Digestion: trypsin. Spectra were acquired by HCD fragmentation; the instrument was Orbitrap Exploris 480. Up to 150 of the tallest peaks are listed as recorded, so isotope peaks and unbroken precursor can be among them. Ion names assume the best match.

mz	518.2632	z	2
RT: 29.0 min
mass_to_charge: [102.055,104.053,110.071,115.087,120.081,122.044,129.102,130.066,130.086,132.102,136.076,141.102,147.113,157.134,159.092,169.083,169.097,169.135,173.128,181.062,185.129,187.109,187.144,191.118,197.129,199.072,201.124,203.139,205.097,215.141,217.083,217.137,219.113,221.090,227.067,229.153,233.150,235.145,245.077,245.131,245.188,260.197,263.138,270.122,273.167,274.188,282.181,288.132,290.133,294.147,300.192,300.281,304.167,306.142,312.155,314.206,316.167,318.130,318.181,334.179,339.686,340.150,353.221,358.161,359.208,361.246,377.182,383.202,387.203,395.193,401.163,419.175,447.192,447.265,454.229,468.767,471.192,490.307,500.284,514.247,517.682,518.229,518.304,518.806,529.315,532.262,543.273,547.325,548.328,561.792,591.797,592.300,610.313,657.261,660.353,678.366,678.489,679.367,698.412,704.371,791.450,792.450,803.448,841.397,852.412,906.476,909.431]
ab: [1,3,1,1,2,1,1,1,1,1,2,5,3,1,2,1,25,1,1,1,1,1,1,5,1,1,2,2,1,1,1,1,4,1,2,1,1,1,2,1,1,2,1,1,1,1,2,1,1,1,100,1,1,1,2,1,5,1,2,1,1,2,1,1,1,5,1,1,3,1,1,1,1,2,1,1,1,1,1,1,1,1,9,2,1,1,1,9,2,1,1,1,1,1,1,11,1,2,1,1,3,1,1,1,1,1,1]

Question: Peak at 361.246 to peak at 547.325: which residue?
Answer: The separation is 186.079, consistent with tryptophan (W) at residue mass 186.079.

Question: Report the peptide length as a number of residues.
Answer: The peptide has 8 residues.

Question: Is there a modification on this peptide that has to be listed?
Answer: No, none.

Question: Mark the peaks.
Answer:
m/z 147.113: y1
m/z 260.197: y2
m/z 361.246: y3
m/z 547.325: y4
m/z 678.366: y5
m/z 339.686: y5(2+)
m/z 791.450: y6
m/z 906.476: y7
m/z 245.077: b2
m/z 358.161: b3
m/z 129.102: y1-H2O
m/z 130.086: y1-NH3
m/z 529.315: y4-H2O
m/z 660.353: y5-H2O
m/z 227.067: b2-H2O
m/z 340.150: b3-H2O
m/z 471.192: b4-H2O
m/z 102.055: a1
m/z 217.083: a2
m/z 401.163: internal MWT-H2O
m/z 419.175: internal MWT
m/z 532.262: internal IMWT
m/z 104.053: imm(M)
m/z 159.092: imm(W)
m/z 548.328: y4 isotope
m/z 679.367: y5 isotope
m/z 792.450: y6 isotope

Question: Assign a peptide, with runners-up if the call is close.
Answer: EDIMWTIK
Reliability: confident, 99%

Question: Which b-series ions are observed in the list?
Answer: b2 and b3.